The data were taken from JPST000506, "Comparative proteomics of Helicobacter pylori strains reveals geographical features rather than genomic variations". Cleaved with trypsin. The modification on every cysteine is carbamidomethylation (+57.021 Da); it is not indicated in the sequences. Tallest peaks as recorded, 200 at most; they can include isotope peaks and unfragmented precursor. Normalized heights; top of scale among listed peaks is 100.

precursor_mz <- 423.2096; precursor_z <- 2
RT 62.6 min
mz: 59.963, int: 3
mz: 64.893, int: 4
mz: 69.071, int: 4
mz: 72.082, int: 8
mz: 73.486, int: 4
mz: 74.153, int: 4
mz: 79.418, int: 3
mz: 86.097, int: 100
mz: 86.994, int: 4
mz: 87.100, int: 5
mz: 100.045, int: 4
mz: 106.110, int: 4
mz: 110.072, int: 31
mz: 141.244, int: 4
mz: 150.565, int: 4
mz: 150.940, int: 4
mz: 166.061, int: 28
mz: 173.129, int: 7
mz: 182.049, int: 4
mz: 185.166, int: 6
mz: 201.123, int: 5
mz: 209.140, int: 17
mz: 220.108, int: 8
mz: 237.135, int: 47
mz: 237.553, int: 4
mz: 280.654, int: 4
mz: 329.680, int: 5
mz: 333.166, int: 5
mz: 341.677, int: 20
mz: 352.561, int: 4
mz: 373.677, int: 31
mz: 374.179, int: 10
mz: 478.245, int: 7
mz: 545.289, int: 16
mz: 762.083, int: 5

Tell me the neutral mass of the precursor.
844.405 Da, the result of (m/z minus 1.00728) times 2.

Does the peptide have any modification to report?
Yes, it has oxidation on M5.

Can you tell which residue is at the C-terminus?
R, that is, arginine.

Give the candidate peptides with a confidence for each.
VHMVM[+15.9949]GR
Confidence: probable

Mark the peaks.
72.082 (immonium V), 110.072 (immonium H), 209.140 (a(2)), 237.135 (b(2)), 341.677 (y(6)-CH4SO(2+)), 373.677 (y(6)(2+)), 374.179 (y(6)(2+) 13C), 478.245 (y(4)), 545.289 (y(5)-CH4SO)

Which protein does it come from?
Outer membrane beta-barrel protein HofC (BB432_07690, A0AAX0RIE3, Helicobacter pylori), residues 188 to 194 (not unique: other genes encoding it, 17).

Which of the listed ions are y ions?
y4 and y6.

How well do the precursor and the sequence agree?
The m/z calculates to 423.2097, so the error is -0.1 ppm.